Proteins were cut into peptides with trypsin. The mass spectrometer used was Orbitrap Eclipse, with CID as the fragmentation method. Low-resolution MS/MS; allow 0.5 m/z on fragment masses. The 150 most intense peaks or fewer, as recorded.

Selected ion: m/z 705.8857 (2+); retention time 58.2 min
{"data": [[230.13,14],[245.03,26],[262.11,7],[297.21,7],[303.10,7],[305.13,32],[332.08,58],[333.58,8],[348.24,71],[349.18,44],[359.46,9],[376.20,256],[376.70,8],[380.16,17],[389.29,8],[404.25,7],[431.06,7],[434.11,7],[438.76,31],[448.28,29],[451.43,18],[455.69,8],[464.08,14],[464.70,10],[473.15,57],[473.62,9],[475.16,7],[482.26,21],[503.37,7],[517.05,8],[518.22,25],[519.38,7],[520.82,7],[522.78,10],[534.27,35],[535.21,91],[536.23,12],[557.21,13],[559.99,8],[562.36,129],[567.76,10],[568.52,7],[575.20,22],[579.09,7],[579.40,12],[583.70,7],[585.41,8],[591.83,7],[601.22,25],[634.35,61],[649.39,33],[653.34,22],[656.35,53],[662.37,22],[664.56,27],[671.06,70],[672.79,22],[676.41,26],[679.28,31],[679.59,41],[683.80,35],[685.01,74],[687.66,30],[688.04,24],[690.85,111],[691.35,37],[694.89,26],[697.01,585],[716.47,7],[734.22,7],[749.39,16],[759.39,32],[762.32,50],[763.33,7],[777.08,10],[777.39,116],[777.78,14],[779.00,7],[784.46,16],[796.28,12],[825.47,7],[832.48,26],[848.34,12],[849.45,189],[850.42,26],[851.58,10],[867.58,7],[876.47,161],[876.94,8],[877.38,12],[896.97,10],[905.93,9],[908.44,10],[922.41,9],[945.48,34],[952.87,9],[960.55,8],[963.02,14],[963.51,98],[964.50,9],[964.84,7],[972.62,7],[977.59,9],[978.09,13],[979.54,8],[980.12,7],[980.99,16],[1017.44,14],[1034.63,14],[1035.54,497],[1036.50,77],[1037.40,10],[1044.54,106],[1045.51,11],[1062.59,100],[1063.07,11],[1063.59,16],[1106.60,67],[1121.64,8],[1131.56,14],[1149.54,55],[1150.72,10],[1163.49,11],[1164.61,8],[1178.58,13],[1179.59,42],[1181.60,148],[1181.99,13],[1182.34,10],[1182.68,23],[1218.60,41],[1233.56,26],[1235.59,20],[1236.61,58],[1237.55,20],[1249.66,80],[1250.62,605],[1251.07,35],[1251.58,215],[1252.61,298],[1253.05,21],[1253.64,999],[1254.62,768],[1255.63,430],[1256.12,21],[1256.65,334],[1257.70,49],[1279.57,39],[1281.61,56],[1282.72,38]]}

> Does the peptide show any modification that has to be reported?
Yes. Modification list: a TMTpro tag on the N-terminus.

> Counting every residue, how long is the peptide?
The peptide is 10 residues long.

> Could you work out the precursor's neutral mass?
1409.757 Da [(m/z − 1.00728) × 2].

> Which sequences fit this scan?
#1 [+304.2071]-AWSQVSVSSR	near certain, 99%

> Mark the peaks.
349.18  y3
448.28  y4
535.21  y5
634.35  y6
762.32  y7
849.45  y8
1035.54  y9
376.20  b1
562.36  b2
649.39  b3
777.39  b4
876.47  b5
963.51  b6
1062.59  b7
1149.54  b8
1236.61  b9
245.03  y2-NH3
332.08  y3-NH3
832.48  y8-NH3
759.39  b4-H2O
945.48  b6-H2O
1044.54  b7-H2O
1218.60  b9-H2O
348.24  a1
534.27  a2
697.01  parent-H2O²⁺
536.23  y5 13C
763.33  y7 13C
850.42  y8 13C
964.50  b6 13C
1036.50  y9 13C
1150.72  b8 13C
1237.55  b9 13C

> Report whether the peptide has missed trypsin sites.
It has none.

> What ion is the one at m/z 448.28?
m/z 448.28 corresponds to y4, i.e. the last 4 residues (VSSR), charge 1+.

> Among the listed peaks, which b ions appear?
b1, b2, b3, b4, b5, b6, b7, b8 and b9.

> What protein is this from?
ATP-dependent helicase DinG (KY5_5930, A0A291QHB8), residues 172 to 181 (other genes whose proteins hold it: 1).